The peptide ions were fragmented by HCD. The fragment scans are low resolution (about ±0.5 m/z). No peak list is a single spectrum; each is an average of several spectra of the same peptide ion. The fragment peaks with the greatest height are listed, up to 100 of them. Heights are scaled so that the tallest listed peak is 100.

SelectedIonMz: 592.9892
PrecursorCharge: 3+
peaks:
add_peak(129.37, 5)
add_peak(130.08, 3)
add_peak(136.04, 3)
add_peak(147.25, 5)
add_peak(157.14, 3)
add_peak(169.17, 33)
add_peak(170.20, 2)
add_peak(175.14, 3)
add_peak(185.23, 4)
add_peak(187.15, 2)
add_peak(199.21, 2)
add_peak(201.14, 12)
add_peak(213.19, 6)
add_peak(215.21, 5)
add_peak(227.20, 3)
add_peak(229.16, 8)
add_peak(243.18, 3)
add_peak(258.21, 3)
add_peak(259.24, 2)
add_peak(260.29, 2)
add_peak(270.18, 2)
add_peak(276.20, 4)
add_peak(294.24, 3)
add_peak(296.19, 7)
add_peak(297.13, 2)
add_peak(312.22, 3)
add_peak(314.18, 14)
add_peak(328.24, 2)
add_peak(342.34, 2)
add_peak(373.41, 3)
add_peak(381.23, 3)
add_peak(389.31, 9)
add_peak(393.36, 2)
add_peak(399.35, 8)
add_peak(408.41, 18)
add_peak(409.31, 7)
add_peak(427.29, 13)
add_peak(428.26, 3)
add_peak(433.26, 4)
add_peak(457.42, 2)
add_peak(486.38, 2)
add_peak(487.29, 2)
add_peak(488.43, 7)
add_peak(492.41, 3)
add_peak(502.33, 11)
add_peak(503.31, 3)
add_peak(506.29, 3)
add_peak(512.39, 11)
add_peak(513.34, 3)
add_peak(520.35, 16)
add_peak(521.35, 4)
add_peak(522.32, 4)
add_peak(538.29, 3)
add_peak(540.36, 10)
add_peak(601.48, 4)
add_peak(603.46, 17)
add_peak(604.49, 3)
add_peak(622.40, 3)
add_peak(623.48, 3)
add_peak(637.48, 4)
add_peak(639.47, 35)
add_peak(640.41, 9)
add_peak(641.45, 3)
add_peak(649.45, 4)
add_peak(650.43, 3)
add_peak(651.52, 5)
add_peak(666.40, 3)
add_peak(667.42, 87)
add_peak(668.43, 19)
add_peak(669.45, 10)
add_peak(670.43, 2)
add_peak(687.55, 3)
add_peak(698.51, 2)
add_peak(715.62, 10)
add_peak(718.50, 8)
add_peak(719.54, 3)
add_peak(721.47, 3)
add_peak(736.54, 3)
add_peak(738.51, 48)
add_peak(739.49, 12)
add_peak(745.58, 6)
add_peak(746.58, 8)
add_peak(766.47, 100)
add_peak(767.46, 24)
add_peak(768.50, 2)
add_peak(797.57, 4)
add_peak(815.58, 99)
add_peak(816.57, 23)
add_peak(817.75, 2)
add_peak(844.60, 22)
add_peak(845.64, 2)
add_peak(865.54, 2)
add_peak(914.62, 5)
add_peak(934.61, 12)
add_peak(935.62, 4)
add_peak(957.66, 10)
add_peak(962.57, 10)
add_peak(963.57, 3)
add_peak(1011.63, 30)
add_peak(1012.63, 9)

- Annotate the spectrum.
  m/z 147.25: y1
m/z 258.21: y2-H2O
m/z 389.31: y3
m/z 399.35: y7-H2O^2
m/z 408.41: y7^2
m/z 433.26: b3
m/z 502.33: y4 or b4-H2O
m/z 520.35: b4
m/z 603.46: y5
m/z 604.49: y5 iso1
m/z 667.42: b5
m/z 668.43: b5 iso1
m/z 718.50: y6
m/z 719.54: y6 iso1
m/z 738.51: a6
m/z 766.47: b6
m/z 767.46: b6 iso1
m/z 815.58: y7
m/z 816.57: y7 iso1
m/z 914.62: y8
m/z 962.57: b8
m/z 963.57: b8 iso1
m/z 1011.63: y9
m/z 1012.63: y9 iso1

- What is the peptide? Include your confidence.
  RFESFVPVPDTLLEK
Probability: 0.99

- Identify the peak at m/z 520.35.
  The ion b4 accounts for m/z 520.35: the first 4 residues (RFES), charge 1+.

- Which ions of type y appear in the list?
  y1, y3, y5, y6, y7, y8 and y9.

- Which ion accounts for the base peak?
  Ion b6 is the peak at m/z 766.47: the first 6 residues (RFESFV), charge 1+.